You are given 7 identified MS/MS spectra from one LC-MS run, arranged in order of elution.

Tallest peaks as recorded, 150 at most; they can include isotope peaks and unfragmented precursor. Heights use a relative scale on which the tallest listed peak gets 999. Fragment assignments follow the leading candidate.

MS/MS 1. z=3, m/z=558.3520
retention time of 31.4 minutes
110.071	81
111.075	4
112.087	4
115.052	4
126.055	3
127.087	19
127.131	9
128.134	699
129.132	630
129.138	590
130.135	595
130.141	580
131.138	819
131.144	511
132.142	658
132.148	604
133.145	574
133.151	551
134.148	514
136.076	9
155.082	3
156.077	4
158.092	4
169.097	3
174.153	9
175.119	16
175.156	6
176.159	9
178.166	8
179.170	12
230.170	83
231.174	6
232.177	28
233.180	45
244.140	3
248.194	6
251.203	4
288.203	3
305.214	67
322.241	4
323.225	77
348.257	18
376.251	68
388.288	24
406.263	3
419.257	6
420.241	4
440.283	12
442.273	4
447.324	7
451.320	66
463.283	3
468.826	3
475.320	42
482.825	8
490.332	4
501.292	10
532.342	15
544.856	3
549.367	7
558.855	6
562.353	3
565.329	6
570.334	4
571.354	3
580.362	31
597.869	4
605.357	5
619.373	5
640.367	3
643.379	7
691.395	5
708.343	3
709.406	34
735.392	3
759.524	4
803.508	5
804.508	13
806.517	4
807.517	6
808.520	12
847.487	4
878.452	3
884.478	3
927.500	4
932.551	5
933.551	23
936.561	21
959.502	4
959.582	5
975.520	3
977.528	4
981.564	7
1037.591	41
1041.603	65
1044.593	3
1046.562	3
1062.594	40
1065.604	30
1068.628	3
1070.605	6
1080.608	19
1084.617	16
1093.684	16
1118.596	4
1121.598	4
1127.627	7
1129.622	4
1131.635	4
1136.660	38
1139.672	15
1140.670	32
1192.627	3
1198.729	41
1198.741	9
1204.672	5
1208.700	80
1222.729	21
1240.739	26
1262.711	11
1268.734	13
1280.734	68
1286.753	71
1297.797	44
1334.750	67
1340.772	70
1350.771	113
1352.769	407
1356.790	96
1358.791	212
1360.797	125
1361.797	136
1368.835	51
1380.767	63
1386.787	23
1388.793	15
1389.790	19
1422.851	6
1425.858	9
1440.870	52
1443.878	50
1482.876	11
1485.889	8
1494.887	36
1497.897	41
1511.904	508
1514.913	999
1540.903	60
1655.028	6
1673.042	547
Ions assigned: {"127.13": "reporter ion", "128.13": "reporter ion", "129.13": "reporter ion", "129.14": "reporter ion", "130.14": "reporter ion", "130.14": "reporter ion", "131.14": "reporter ion", "131.14": "reporter ion", "132.14": "reporter ion", "132.15": "reporter ion", "133.15": "reporter ion", "133.15": "reporter ion", "134.15": "reporter ion", "305.21": "whole tag", "348.26": "a(1)", "376.25": "b(1)", "447.32": "a(2)", "451.32": "y(1)", "475.32": "b(2)", "482.83": "b(4)++", "532.34": "b(3)", "562.35": "y(2)-H2O", "571.35": "y(4)++", "580.36": "y(2)", "691.40": "y(3)-H2O", "709.41": "y(3)", "1093.68": "b(5)", "1198.73": "y(5)", "1222.73": "b(6)", "1297.80": "y(6)", "1673.04": "precursor"}
Likeliest peptide: (+304.21)-AVGK(+304.21)EEK(+304.21)
How sure: 0.90
Theoretical neutral mass: 1672.0341 Da
Intensity explained: 65%
Precursor neutral mass: 1672.034 Da

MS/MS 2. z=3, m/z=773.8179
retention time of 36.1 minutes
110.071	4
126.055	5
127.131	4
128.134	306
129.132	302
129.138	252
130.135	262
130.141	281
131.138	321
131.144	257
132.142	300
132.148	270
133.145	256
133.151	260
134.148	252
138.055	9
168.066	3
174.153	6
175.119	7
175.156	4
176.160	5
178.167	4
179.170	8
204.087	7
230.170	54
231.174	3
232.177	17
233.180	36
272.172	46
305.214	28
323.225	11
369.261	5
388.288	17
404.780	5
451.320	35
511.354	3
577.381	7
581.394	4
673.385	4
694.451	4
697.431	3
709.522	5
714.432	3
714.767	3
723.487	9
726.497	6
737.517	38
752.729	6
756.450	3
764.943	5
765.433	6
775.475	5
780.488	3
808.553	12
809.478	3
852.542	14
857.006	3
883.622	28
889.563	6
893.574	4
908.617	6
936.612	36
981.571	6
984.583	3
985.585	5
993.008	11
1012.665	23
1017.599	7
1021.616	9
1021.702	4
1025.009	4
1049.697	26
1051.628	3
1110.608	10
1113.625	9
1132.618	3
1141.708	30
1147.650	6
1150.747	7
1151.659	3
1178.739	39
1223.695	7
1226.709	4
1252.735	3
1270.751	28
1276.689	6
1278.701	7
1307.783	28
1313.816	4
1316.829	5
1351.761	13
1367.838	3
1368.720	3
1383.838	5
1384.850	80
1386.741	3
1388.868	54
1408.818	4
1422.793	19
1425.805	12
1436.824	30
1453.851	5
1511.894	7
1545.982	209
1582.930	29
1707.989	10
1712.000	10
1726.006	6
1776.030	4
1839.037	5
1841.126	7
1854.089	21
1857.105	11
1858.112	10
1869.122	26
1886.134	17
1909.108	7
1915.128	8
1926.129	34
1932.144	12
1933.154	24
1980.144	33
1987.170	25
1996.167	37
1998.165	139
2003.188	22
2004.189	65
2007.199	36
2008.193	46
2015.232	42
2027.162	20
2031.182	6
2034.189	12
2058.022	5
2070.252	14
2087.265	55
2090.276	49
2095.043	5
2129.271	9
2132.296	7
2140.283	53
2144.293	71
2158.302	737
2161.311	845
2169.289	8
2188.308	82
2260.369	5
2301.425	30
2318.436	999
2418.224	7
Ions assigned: {"127.13": "reporter ion", "128.13": "reporter ion", "129.13": "reporter ion", "129.14": "reporter ion", "130.14": "reporter ion", "130.14": "reporter ion", "131.14": "reporter ion", "131.14": "reporter ion", "132.14": "reporter ion", "132.15": "reporter ion", "133.15": "reporter ion", "133.15": "reporter ion", "134.15": "reporter ion", "305.21": "whole tag", "369.26": "b(1)++", "404.78": "b(2)++", "451.32": "y(1)", "709.52": "a(1)", "737.52": "b(1)", "756.45": "y(7)++", "808.55": "b(2)", "883.62": "y(2)", "908.62": "a(3)", "936.61": "b(3)", "1012.67": "y(3)", "1021.70": "a(4)", "1049.70": "b(4)", "1141.71": "y(4)", "1150.75": "a(5)", "1178.74": "b(5)", "1252.74": "y(5)-H2O", "1270.75": "y(5)", "1307.78": "b(6)", "1383.84": "y(6)", "1436.82": "b(7)", "1511.89": "y(7)", "1582.93": "y(8)", "1841.13": "a(8)", "1869.12": "b(8)"}
Likeliest peptide: (+304.21)-K(+304.21)AQIEEEK(+304.21)K(+304.21)
How sure: 0.90
Theoretical neutral mass: 2318.4316 Da
Intensity explained: 46%
Precursor neutral mass: 2318.432 Da

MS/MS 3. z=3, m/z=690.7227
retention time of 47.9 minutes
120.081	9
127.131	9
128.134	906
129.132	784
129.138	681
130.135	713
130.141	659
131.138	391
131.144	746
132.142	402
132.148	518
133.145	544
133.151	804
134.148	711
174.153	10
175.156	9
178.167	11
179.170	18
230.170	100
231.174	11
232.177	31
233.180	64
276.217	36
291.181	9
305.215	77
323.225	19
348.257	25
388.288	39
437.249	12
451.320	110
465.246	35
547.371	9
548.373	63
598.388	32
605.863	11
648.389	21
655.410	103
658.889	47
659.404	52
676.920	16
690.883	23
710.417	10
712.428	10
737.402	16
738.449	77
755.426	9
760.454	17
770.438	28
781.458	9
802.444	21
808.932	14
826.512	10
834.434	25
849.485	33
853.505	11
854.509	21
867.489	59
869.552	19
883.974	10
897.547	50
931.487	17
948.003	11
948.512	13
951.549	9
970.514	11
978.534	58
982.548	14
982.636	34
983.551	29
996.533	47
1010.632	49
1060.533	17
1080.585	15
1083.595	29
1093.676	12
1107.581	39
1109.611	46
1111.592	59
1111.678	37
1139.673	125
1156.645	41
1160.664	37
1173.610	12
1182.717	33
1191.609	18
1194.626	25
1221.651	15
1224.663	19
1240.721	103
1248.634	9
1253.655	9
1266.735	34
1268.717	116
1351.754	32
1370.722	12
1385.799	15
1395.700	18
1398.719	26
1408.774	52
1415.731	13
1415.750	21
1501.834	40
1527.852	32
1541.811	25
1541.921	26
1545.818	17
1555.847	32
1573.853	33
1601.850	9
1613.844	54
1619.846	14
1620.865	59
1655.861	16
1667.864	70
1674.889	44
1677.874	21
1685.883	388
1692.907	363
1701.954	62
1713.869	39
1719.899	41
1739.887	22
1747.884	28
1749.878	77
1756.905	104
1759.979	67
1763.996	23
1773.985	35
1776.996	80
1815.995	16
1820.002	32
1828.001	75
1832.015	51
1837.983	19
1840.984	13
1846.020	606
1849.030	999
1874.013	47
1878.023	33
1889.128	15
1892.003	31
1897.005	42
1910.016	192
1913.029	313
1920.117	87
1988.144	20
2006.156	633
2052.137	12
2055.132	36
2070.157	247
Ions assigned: {"120.08": "imm(F)", "127.13": "reporter ion", "128.13": "reporter ion", "129.13": "reporter ion", "129.14": "reporter ion", "130.14": "reporter ion", "130.14": "reporter ion", "131.14": "reporter ion", "131.14": "reporter ion", "132.14": "reporter ion", "132.15": "reporter ion", "133.15": "reporter ion", "133.15": "reporter ion", "134.15": "reporter ion", "291.18": "y(2)-NH3++", "305.22": "whole tag", "437.25": "a(1)", "451.32": "y(1)", "465.25": "b(1)", "598.39": "y(2)", "655.41": "y(3)", "738.45": "y(4)-CH4SO", "802.44": "y(4)", "867.49": "y(5)-CH4SO", "869.55": "a(2)", "897.55": "b(2)", "931.49": "y(5)", "982.64": "a(3)", "996.53": "y(6)-CH4SO", "1010.63": "b(3)", "1060.53": "y(6)", "1109.61": "y(7)-CH4SO", "1111.68": "a(4)", "1139.67": "b(4)", "1173.61": "y(7)", "1240.72": "a(5)", "1268.72": "b(5)", "1351.75": "b(6)-CH4SO", "1398.72": "b(6)-NH3", "1408.77": "b(7)-CH4SO", "1415.75": "b(6)", "1541.92": "y(8)-CH4SO", "1555.85": "b(8)-CH4SO", "1619.85": "b(8)", "2070.16": "precursor"}
Likeliest peptide: (+304.21)-C(+57.02)K(+304.21)LEEM(+15.99)GFK(+304.21)
How sure: 0.90
Theoretical neutral mass: 2069.1471 Da
Intensity explained: 60%
Precursor neutral mass: 2069.146 Da

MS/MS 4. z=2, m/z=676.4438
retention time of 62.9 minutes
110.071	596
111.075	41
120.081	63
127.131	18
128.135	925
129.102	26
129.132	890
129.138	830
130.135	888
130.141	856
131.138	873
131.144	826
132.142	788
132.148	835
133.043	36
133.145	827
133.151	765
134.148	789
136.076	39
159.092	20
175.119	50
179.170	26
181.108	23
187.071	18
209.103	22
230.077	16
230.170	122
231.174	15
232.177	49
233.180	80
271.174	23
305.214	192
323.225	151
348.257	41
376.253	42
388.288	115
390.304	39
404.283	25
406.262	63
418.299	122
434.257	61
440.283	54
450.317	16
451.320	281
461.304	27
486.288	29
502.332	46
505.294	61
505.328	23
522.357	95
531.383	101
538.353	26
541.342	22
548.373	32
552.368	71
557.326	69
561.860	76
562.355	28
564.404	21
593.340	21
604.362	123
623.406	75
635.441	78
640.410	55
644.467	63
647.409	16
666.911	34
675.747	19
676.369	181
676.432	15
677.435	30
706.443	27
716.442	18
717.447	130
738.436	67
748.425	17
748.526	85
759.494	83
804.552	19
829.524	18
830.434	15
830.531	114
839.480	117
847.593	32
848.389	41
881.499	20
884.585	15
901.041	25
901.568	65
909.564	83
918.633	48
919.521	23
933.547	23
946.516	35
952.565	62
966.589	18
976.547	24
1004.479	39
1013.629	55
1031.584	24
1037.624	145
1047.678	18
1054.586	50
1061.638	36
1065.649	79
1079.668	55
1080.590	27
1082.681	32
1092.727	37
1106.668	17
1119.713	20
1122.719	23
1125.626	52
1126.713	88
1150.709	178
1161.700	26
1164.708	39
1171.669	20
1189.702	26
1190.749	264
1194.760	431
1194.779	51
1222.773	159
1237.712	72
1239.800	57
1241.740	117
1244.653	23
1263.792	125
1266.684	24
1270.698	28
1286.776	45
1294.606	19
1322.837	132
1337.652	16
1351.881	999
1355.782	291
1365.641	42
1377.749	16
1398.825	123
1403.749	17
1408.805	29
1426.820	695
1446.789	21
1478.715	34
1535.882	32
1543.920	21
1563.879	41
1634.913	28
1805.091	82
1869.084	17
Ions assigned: {"127.13": "reporter ion", "128.14": "reporter ion", "129.13": "reporter ion", "129.14": "reporter ion", "130.14": "reporter ion", "130.14": "reporter ion", "131.14": "reporter ion", "131.14": "reporter ion", "132.14": "reporter ion", "132.15": "reporter ion", "133.15": "reporter ion", "133.15": "reporter ion", "134.15": "reporter ion", "305.21": "whole tag", "406.26": "a(1)", "434.26": "b(1)", "451.32": "y(1)", "505.29": "b(2)", "505.33": "y(2)-NH3", "522.36": "y(2)", "604.36": "b(3)", "635.44": "y(3)", "717.45": "b(4)", "748.53": "y(4)", "830.53": "b(5)", "847.59": "y(5)", "901.57": "b(6)", "918.63": "y(6)", "1351.88": "precursor"}
Likeliest peptide: (+304.21)-EAVLLAK(+304.21)
How sure: 0.90
Theoretical neutral mass: 1350.8732 Da
Intensity explained: 62%
Precursor neutral mass: 1350.873 Da

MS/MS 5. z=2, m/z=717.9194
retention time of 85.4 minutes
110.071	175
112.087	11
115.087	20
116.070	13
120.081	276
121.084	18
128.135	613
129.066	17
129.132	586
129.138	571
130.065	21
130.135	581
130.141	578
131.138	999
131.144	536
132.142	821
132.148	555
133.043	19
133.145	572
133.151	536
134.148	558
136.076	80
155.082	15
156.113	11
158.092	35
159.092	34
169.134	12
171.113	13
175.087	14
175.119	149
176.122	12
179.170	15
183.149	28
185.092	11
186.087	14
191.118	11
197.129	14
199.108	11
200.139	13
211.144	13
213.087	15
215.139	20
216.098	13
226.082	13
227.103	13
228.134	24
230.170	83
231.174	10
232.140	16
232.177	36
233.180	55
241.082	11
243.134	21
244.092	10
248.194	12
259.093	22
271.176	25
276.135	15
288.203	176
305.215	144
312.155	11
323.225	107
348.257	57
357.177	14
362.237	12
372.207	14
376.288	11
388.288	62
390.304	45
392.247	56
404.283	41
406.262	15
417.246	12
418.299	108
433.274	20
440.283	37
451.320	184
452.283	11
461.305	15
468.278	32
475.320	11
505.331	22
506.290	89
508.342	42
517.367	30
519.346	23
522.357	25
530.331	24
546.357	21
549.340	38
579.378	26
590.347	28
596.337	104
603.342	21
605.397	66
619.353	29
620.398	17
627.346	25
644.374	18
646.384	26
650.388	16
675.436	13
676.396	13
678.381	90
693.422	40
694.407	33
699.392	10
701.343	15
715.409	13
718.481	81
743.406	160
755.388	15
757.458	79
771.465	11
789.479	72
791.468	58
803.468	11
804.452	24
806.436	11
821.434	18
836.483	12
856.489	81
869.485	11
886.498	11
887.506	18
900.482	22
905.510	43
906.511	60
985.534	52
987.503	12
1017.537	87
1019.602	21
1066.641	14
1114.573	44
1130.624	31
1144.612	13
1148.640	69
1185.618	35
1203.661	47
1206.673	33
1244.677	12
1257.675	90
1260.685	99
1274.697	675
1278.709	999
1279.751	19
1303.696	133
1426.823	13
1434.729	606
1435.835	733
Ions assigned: {"112.09": "imm(R-NH3)", "128.14": "reporter ion", "129.13": "reporter ion", "129.14": "reporter ion", "130.14": "reporter ion", "130.14": "reporter ion", "131.14": "reporter ion", "131.14": "reporter ion", "132.14": "reporter ion", "132.15": "reporter ion", "133.15": "reporter ion", "133.15": "reporter ion", "134.15": "reporter ion", "158.09": "y(1)-NH3", "175.12": "y(1)", "176.12": "y(1) isotope", "271.18": "y(2)-NH3", "288.20": "y(2)", "305.22": "whole tag", "390.30": "a(1)", "417.25": "y(3)", "418.30": "b(1)", "530.33": "y(4)", "549.34": "b(2)", "627.35": "y(5)-NH3", "644.37": "y(5)", "650.39": "a(3)", "678.38": "b(3)", "757.46": "y(6)", "791.47": "b(4)", "886.50": "y(7)", "887.51": "b(5)-H2O", "905.51": "b(5)", "1017.54": "y(8)"}
Likeliest peptide: (+304.21)-LMELNLEIR
How sure: 0.90
Theoretical neutral mass: 1433.8237 Da
Intensity explained: 55%
Precursor neutral mass: 1433.824 Da

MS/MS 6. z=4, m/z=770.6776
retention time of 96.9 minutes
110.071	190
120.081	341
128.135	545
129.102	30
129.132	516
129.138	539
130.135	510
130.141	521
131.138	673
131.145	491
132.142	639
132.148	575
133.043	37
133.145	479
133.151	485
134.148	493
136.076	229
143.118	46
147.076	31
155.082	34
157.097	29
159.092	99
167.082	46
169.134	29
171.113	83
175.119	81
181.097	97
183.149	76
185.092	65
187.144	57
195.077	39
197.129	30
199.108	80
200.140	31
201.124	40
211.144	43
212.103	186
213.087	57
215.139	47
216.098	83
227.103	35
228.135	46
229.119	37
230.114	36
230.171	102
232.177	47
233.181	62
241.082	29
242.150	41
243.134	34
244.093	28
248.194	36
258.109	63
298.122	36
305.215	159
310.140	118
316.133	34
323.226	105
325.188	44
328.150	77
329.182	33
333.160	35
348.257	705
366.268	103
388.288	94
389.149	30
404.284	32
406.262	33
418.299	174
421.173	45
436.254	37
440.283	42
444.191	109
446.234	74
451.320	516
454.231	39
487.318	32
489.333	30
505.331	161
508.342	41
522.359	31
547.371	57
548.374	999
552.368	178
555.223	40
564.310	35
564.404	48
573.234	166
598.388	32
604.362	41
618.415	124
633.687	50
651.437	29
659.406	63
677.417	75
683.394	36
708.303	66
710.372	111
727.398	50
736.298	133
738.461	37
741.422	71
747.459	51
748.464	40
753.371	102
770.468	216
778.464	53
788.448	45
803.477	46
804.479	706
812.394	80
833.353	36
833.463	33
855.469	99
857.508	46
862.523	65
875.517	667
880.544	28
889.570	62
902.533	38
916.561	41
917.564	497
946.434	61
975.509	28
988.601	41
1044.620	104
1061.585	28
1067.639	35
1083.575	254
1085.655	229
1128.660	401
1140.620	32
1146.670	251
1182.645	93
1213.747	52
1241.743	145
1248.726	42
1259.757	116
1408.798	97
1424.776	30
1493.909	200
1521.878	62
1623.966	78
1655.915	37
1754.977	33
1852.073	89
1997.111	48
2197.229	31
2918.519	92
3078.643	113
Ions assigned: {"128.14": "reporter ion", "129.13": "reporter ion", "129.14": "reporter ion", "130.14": "reporter ion", "130.14": "reporter ion", "131.14": "reporter ion", "131.15": "reporter ion", "132.14": "reporter ion", "132.15": "reporter ion", "133.15": "reporter ion", "133.15": "reporter ion", "134.15": "reporter ion", "136.08": "imm(Y)", "143.12": "int GL-CO", "157.10": "int PS-CO", "167.08": "int PS-H2O", "171.11": "int GL", "181.10": "int PT-H2O", "183.15": "int LP-CO", "185.09": "int PS", "187.14": "int TL-CO", "197.13": "int TL-H2O", "199.11": "int PT", "201.12": "int SL", "211.14": "int LP", "212.10": "int QT-H2O", "215.14": "int TL", "227.10": "int EP", "230.11": "int QT", "242.15": "int LQ", "243.13": "int LE", "258.11": "int QE", "298.12": "int PSM-H2O", "305.22": "whole tag", "310.14": "int PTE-H2O", "316.13": "int PSM", "328.15": "int PTE", "389.15": "int MQE", "418.30": "b(1)", "421.17": "int QEY", "444.19": "int PSMQ", "451.32": "y(1)", "487.32": "b(2)-H2O", "505.33": "b(2)", "548.37": "y(2)", "573.23": "int PSMQE", "618.42": "b(3)", "659.41": "y(3)-H2O", "677.42": "y(3)", "736.30": "int PSMQEY", "747.46": "b(4)", "748.46": "b(4) isotope", "778.46": "y(4)", "804.48": "b(5)", "857.51": "y(5)-H2O", "875.52": "y(5)", "889.57": "a(6)", "917.56": "b(6)", "988.60": "y(6)", "1067.64": "y(7)-H2O", "1085.66": "y(7)", "1128.66": "b(8)-H2O", "1146.67": "b(8)", "1241.74": "b(9)-H2O", "1248.73": "y(8)", "1259.76": "b(9)"}
Likeliest peptide: (+304.21)-LSLEGLQTLPSMQEYPLPTEPK(+304.21)
How sure: 0.99
Theoretical neutral mass: 3078.6808 Da
Intensity explained: 70%
Precursor neutral mass: 3078.681 Da

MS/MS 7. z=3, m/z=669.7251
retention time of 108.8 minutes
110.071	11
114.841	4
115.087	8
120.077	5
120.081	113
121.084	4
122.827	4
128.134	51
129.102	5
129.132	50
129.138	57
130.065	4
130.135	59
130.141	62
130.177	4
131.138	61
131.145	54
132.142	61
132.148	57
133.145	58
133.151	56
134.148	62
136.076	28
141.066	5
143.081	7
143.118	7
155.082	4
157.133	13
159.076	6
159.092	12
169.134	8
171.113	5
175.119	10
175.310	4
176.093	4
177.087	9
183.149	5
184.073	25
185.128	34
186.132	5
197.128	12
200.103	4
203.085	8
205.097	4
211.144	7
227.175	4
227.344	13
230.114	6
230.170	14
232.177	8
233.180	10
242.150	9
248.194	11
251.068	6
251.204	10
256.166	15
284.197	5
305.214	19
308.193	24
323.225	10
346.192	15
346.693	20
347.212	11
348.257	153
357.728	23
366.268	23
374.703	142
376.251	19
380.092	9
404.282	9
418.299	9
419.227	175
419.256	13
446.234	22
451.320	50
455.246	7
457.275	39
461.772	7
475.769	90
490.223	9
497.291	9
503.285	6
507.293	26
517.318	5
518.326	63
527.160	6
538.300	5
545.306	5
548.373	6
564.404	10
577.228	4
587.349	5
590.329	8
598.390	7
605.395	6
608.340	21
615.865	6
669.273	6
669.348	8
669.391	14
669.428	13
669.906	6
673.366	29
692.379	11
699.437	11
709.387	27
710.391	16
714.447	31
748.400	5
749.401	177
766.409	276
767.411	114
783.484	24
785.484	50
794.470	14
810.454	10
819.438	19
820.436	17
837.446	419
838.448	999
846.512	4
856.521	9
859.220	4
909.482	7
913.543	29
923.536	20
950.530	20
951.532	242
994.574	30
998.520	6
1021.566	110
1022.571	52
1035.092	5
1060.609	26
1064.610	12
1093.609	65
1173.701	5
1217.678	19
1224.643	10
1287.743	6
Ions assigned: {"120.08": "imm(F)", "121.08": "imm(F) isotope", "128.13": "reporter ion", "129.13": "reporter ion", "129.14": "reporter ion", "130.14": "reporter ion", "130.14": "reporter ion", "131.14": "reporter ion", "131.15": "reporter ion", "132.14": "reporter ion", "132.15": "reporter ion", "133.15": "reporter ion", "133.15": "reporter ion", "134.15": "reporter ion", "159.08": "y(2)-H2O", "177.09": "y(2)", "305.21": "whole tag", "419.26": "b(1)", "518.33": "b(2)", "714.45": "b(4)", "785.48": "b(5)", "856.52": "b(6)", "913.54": "b(7)", "1060.61": "b(8)", "1173.70": "b(9)", "1287.74": "b(11)"}
Likeliest peptide: (+304.21)-NVPVAAGFLGGFLLGLAS
How sure: 0.90
Theoretical neutral mass: 2006.1525 Da
Intensity explained: 20%
Precursor neutral mass: 2006.153 Da

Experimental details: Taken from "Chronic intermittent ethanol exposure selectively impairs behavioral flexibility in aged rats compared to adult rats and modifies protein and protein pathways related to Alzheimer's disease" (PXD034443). The sample was taken from Rattus norvegicus. Sample details: material: hippocampus; time: aged (70 weeks old at start); tmt mix: ethanol gavage and water gavage rats; fraction: 8. The peptides result from digestion with trypsin. Instrument: Q Exactive HF.